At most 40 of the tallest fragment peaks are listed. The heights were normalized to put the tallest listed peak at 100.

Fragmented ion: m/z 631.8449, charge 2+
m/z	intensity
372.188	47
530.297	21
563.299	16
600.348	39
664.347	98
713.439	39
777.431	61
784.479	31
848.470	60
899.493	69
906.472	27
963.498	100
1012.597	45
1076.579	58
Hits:
* SVLDAITQM[Oxidation]IR | firm
PTMs: oxidation on M9; Calculated monoisotopic mass: 1261.6700 Da; Precursor error: +4.1 ppm; Bonds covered: 6 of 10; Measured neutral mass: 1261.675 Da
Interpreted peaks: y8 = 963.498; y5 = 664.347; y8-CH4SO = 899.493; y6 = 777.431; y7 = 848.470; y9 = 1076.579; y5-CH4SO = 600.348; y4 = 563.299

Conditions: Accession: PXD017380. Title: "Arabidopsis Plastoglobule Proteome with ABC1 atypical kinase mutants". Organism: Arabidopsis thaliana. Sample details: strain: Col-0; time: 2.5 weeks growth; medium: soil, 16 hour photoperiod. Proteins were subjected to digestion with trypsin. Which instrument? Q Exactive.